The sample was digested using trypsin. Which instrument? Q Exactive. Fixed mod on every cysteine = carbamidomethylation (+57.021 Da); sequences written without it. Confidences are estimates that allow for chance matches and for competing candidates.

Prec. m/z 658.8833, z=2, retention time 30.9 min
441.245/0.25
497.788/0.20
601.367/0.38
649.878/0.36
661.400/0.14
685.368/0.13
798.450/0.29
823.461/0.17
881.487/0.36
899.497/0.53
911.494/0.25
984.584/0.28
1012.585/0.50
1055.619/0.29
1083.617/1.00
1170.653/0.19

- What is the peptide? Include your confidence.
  {"DRAQTILTLASK": 0.99}

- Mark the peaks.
  * 601.367 = y11^2+
* 685.368 = b6
* 798.450 = b7
* 899.497 = b8
* 1012.585 = b9
* 1083.617 = b10
* 1170.653 = b11
* 881.487 = b8-H2O
* 441.245 = b8-H2O^2+
* 497.788 = b9-H2O^2+
* 984.584 = a9
* 1055.619 = a10
* 649.878 = precursor-H2O^2+

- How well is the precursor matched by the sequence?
  A theoretical m/z of 658.8803 puts the error at +4.6 ppm.

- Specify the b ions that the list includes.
  b6, b7, b8, b9, b10 and b11.